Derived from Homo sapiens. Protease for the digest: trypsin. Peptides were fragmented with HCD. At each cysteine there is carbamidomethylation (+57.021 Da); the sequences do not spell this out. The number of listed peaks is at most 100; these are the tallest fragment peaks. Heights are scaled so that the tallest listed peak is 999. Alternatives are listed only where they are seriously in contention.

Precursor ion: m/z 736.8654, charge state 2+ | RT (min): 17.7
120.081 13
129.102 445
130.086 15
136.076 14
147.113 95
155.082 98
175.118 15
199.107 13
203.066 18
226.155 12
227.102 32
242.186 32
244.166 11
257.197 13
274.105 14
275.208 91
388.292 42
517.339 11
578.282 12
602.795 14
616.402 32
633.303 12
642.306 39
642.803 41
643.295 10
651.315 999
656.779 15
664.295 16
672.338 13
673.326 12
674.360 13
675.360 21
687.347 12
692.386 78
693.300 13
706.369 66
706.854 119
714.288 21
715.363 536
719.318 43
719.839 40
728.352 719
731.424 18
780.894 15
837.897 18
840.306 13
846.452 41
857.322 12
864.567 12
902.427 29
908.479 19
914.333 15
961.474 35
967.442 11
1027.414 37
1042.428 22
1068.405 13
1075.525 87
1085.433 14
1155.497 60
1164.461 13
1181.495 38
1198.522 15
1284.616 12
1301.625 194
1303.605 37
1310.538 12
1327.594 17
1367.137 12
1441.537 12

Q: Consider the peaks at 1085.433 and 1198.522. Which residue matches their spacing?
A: The two peaks differ by 113.089; this matches leucine or isoleucine (L/I), residue mass 113.084.

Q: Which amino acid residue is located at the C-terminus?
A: Lysine, symbol K.

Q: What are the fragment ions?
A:
y1-H2O 129.102
y1-NH3 130.086
y1 147.113
internal PE-CO 199.107
internal PE 227.102
internal IK 242.186
y2-H2O 257.197
y2 275.208
y3 388.292
y4 517.339
y10++ 602.795
y5 616.402
y11-H2O++ 642.306
y11-NH3++ 642.803
y11++ 651.315
precursor-NH3++ 728.352
y6 731.424
b7-NH3 840.306
y7 846.452
b7 857.322
y8 961.474
b9-NH3 1068.405
y9 1075.525
b9 1085.433
b10-NH3 1181.495
b10 1198.522
y11 1301.625

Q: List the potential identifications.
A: (carb)-KPENDDDVEIKK
Confidence: confident

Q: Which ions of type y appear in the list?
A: y1, y2, y3, y4, y5, y6, y7, y8, y9, y10 and y11.